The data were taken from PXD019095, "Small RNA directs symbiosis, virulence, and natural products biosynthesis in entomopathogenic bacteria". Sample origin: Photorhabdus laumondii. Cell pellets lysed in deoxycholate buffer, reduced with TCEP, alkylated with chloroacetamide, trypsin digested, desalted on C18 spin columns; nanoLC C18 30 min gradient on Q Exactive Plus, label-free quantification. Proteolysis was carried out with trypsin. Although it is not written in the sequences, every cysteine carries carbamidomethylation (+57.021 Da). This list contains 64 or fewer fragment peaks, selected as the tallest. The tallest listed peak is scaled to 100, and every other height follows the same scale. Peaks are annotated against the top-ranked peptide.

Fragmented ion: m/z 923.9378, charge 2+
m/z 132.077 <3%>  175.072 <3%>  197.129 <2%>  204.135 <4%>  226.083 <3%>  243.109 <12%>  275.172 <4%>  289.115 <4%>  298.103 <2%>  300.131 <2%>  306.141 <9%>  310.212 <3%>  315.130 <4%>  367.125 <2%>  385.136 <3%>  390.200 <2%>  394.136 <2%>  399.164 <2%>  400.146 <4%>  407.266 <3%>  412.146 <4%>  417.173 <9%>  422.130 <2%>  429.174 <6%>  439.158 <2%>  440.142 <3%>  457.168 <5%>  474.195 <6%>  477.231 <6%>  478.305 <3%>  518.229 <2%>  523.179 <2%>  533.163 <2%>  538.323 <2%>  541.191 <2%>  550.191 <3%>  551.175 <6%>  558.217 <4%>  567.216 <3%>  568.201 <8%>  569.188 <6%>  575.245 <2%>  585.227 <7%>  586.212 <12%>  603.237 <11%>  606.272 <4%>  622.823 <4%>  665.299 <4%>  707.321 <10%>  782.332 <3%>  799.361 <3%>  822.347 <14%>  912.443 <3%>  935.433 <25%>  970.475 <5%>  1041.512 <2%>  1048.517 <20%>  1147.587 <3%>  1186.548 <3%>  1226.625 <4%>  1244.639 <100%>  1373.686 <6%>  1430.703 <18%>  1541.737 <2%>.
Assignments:
- y2 +GK, 204.135
- y3 +A, 275.172
- y4 +D, 390.200
- y5 +S, 477.231
- y6 +E, 606.272
- y7 +T, 707.321
- y8 +D, 822.347
- y9 +L, 935.433
- y10 +I, 1048.517
- y11 +V, 1147.587
- y12 +P, 1244.639
- y12^2, 622.823
- y13 +E, 1373.686
- y14 +G, 1430.703
- b2 +SS, 175.072
- b3 +N, 289.115
- b4 +Q, 417.173
- b5 +G, 474.195
- b6 +E, 603.237
- b8 +PV, 799.361
- b9 +I, 912.443
- y12-18, 1226.625
- y15-17, 1541.737
- b4-18, 399.164
- b4-17, 400.146
- b5-17, 457.168
- b6-18, 585.227
- b6-17, 586.212
- b8-17, 782.332
- a6, 575.245
- int PV, 197.129
- int NQ, 243.109
- int NQG, 300.131
- int PVI, 310.212
- int QGE, 315.130
- int NQGE, 429.174
- int PVILD, 538.323
Candidate sequences:
#1 SSNQGEPVILDTESDAGK - 99%
Modifications: none; Elemental formula: C75H123N21O33; Monoisotopic mass: 1845.8592 Da; Error: +1.0 ppm; Backbone bonds with an ion: 15 of 17; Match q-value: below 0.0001; Protein: Septum site-determining protein MinD (minD, A0A6L9JKR5); Organism: Photorhabdus laumondii; Precursor neutral mass: 1845.861 Da